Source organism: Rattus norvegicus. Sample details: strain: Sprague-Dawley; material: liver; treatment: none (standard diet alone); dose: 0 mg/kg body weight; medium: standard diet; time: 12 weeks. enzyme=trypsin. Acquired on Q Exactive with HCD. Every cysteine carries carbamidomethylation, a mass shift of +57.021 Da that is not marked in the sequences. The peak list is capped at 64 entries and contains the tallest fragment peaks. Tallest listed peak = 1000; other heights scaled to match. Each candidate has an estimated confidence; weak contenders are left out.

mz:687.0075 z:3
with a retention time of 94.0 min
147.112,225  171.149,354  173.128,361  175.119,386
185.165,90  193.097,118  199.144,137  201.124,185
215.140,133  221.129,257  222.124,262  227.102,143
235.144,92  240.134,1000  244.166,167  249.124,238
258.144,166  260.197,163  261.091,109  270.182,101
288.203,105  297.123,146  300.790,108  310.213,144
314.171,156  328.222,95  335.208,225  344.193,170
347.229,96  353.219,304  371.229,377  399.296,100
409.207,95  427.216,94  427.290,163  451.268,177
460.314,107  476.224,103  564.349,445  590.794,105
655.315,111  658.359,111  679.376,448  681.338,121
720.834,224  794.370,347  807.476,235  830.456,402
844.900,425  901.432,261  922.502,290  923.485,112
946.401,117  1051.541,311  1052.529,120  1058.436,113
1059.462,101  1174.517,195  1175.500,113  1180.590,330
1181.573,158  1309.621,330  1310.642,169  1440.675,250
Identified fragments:
- 175.119: y1 +R
- 288.203: y2 +I
- 451.268: y3 +Y
- 564.349: y4 +L
- 679.376: y5 +D
- 807.476: y6 +K
- 922.502: y7 +D
- 1051.541: y8 +E
- 1180.590: y9 +E
- 590.794: y9++
- 1309.621: y10 +E
- 655.315: y10++
- 1440.675: y11 +M
- 720.834: y11++
- 794.370: y12++ +F
- 844.900: y13++ +T
- 901.432: y14++ +L
- 258.144: b2 +EK
- 371.229: b3 +L
- 240.134: b2-H2O
- 353.219: b3-H2O
- 681.338: parent-NH3+++
- 215.140: internal LT
- 221.129: internal TF-CO
- 249.124: internal TF
- 261.091: internal ME
Call: EKLTFMEEEDKDLYIR - 99%
Molecular formula: C91H143N21O31S; Calculated monoisotopic mass: 2057.9980 Da; Error: +1.3 ppm; Bond coverage: 14 of 15; Measured neutral mass: 2058.001 Da; Residues the ladder does not order: E1-K2